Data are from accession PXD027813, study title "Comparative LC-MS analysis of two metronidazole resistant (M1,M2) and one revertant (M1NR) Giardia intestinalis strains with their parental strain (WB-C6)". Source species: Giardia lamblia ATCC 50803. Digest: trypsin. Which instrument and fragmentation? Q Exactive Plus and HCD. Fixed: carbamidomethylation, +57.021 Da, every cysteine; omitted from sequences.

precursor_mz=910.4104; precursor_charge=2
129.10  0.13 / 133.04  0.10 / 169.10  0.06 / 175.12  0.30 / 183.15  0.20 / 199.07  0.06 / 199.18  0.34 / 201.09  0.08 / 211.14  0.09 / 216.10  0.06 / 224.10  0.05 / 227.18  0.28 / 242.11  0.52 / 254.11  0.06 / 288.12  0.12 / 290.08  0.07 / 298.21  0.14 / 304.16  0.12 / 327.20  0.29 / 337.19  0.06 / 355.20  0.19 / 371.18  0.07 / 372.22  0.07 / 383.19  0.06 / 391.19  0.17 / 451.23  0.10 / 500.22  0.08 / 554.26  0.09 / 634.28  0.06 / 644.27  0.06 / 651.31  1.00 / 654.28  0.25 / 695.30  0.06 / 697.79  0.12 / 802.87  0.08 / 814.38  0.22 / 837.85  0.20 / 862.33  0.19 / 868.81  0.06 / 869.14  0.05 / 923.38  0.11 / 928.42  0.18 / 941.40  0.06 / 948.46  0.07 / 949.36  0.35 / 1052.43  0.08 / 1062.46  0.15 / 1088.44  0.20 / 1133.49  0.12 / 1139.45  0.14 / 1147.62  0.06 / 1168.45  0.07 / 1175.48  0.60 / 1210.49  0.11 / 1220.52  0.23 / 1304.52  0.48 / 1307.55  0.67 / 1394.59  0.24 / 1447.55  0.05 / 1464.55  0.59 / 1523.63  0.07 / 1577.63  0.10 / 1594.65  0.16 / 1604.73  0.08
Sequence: NTPSSLSAISPEEGCDR (0.85); alternatively NTPSLSSAISPEEGCDR (0.05)
Modified residues: only the fixed ones
Formula: C72H118N22O31S
Precursor mass error: +0.5 ppm
Intensity explained: 15%
Backbone bonds with an ion: 7 of 16
Order not shown by the fragments: N1-T2, P3-L6, P11-D16
Fragment assignments, taking the likeliest candidate:
133.04 imm(C(cam))
175.12 y1
199.07 b2-17
216.10 b2
802.87 y15^2
862.33 y7
949.36 y8
1062.46 y9
1133.49 y10
1220.52 y11
1604.73 y15
Likely interfering peptide: LIAESPASENNEDFER [z=2] - b2 227.18, b3 298.21, y2 304.16, y3 451.23, y5 695.30, y7 923.38, y8 1052.43, y10 1210.49, y11 1307.55, y12 1394.59, y13 1523.63, y14 1594.65